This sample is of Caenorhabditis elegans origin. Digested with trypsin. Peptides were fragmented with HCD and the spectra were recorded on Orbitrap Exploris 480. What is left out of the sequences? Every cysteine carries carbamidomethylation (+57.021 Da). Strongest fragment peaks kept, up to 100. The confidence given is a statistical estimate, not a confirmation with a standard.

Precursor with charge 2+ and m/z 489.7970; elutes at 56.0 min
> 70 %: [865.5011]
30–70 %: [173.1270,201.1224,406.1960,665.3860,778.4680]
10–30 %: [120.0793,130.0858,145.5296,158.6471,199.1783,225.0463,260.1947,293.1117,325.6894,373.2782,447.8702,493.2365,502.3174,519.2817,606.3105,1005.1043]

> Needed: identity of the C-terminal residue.
That is lysine (K).

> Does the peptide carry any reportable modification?
No, nothing to report.

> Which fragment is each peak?
260.1947 y_2 +LK, 373.2782 y_3 +L, 502.3174 y_4 +E, 665.3860 y_5 +Y, 778.4680 y_6 +L, 865.5011 y_7 +S, 201.1224 b_2 +LS, 606.3105 b_5 +LYE, 130.0858 y_1-NH3, 173.1270 a_2, 293.1117 int YE, 406.1960 int LYE, 519.2817 int LYEL

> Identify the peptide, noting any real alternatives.
LSLYELLK, near certain

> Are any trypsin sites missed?
Missed sites: 0.

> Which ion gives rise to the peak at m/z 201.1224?
The peak at m/z 201.1224 belongs to b_2, i.e. the first 2 residues (LS), charge 1+.

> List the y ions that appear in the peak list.
y2, y3, y4, y5, y6 and y7.

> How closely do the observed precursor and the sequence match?
Taking 489.7971 as the calculated m/z, the error equals -0.3 ppm.